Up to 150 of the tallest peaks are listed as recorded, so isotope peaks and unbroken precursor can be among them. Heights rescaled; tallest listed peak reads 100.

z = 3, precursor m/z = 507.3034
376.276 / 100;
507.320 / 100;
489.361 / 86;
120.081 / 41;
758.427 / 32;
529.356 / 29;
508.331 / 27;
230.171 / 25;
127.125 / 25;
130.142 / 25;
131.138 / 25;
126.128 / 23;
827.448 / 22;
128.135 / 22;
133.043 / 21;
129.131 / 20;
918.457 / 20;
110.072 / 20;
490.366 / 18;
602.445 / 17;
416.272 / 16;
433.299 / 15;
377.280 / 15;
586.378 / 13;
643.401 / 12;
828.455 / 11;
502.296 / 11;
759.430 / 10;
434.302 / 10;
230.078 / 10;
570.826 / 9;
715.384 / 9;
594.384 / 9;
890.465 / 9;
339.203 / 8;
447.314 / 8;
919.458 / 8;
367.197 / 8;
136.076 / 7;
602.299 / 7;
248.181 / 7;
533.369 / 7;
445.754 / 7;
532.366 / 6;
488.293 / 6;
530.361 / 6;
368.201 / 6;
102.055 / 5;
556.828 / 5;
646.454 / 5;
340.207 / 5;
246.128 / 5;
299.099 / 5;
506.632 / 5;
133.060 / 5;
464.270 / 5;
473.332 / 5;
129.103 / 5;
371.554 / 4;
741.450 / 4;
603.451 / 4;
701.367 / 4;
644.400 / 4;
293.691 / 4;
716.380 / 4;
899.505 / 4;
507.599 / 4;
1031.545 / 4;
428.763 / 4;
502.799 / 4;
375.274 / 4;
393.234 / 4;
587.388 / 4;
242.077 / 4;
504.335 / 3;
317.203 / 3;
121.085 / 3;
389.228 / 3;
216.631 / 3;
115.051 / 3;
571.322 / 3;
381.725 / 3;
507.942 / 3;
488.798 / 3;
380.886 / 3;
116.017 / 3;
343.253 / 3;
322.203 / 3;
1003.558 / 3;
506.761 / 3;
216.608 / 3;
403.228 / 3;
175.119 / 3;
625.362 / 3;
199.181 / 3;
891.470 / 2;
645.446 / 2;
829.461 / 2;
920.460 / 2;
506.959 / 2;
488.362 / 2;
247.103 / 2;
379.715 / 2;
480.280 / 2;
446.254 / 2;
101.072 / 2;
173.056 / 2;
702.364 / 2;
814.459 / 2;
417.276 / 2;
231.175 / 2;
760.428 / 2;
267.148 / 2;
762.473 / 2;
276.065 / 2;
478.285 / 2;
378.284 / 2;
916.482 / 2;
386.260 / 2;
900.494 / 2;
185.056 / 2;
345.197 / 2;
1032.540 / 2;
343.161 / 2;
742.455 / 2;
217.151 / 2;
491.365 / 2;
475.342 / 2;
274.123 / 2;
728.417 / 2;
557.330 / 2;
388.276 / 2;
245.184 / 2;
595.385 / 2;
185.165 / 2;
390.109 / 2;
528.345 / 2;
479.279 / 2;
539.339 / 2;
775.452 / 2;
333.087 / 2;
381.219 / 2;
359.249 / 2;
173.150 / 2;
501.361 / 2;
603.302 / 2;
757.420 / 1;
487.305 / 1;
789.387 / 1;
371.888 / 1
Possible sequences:
  [TMT6plex]-SVLGGDC[Carbamidomethyl]LLK[TMT6plex] - 0.99
Mods: a TMT 6/10/11-plex tag on the N-terminus, carbamidomethylation on C7 and a TMT 6/10/11-plex tag on K10 | Molecular formula: C61[13C]8H120N14[15N]2O19S | Calculated monoisotopic mass: 1518.8845 Da | Error: +2.5 ppm | Share of listed intensity explained: 52% | Cleavages seen: 9 of 9 | Protein match: Tyrosine-protein kinase CSK (Csk, P32577) | Observed mass: 1518.888 Da | Order not shown by the fragments: none
Annotation:
376.28: y1
489.36: y2
245.18: y2 2+
602.45: y3
762.47: y4
317.20: b1
416.27: b2
529.36: b3
586.38: b4
643.40: b5
758.43: b6
918.46: b7
1031.55: b8
359.25: y1-NH3
388.28: a2
501.36: a3
890.47: a7
115.05: internal GG
173.06: internal GD
230.08: internal GGD
246.13: internal C[Carbamidomethyl]L-CO
274.12: internal C[Carbamidomethyl]L
276.07: internal DC[Carbamidomethyl]
333.09: internal GDC[Carbamidomethyl]
343.16: internal LGGD
390.11: internal GGDC[Carbamidomethyl]
133.04: immonium C(cam)
230.17: intact tag
126.13: reporter
127.13: reporter
128.14: reporter
129.13: reporter
130.14: reporter
131.14: reporter
231.18: intact tag M+1
377.28: y1 M+1
378.28: y1 M+2
417.28: b2 M+1
490.37: y2 M+1
491.37: y2 M+2
530.36: b3 M+1
603.45: y3 M+1
644.40: b5 M+1
759.43: b6 M+1
760.43: b6 M+2
891.47: a7 M+1
919.46: b7 M+1
920.46: b7 M+2
1032.54: b8 M+1

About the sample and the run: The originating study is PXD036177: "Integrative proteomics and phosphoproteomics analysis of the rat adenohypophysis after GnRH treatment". Taxonomy: Rattus norvegicus. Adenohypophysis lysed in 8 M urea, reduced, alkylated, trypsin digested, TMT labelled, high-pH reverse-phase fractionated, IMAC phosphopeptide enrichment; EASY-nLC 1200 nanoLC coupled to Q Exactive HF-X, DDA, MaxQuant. Recorded for this sample: material: adenohypophysis; multiplexed conditions: negative control and GnRH (gonadorelin) treated. The peptides come from proteins digested with trypsin. MS2 fragmentation method: HCD.